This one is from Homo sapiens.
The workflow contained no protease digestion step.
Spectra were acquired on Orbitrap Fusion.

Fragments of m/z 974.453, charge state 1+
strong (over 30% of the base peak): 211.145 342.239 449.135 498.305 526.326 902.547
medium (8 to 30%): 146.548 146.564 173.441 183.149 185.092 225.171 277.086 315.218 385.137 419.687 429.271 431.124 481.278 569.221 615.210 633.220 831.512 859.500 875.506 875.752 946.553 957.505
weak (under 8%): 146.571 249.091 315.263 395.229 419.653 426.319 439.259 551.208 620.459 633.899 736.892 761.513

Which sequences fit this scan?
M[+15.9949]EGDPSPLL 0.99

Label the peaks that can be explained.
342.239 [y3]; 449.135 [b4]; 526.326 [y5]; 277.086 [b2]; 615.210 [b6-H2O]; 385.137 [b4-CH4SO]; 633.220 [b6]; 569.221 [b6-CH4SO]; 429.271 [y4]; 431.124 [b4-H2O]; 249.091 [a2]; 395.229 [int. PSPL]

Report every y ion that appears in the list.
y3, y4 and y5.

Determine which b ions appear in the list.
b2, b4 and b6.